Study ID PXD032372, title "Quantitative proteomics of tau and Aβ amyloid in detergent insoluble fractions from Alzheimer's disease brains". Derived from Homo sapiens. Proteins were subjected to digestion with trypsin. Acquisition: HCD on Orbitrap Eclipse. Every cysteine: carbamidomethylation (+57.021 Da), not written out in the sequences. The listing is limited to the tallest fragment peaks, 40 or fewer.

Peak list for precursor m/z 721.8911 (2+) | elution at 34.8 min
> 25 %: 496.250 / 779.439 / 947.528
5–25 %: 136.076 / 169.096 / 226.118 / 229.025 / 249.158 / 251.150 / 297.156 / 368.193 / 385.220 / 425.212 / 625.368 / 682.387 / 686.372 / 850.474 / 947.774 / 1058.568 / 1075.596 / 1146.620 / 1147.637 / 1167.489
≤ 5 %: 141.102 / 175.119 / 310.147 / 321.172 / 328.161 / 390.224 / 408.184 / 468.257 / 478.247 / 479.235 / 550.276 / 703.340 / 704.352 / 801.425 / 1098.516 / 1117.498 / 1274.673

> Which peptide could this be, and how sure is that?
APQAQPAPGPGPAGVK
Assignment confidence: very high, 99%
Runners-up: none in contention

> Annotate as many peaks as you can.
141.102 (a2+); 169.096 (b2+); 226.118 (int. PQ); 297.156 (b3+); 328.161 (int. QAQ); 368.193 (b4+); 390.224 (y9++); 425.212 (int. PQAQ); 468.257 (a5+); 478.247 (b5-H2O+); 496.250 (b5+); 625.368 (y7+); 682.387 (y8+); 686.372 (y15++); 779.439 (y9+); 850.474 (y10+); 947.528 (y11+); 1058.568 (y12-NH3+); 1075.596 (y12+); 1146.620 (y13+); 1274.673 (y14+)

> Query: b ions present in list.
b2, b3, b4 and b5.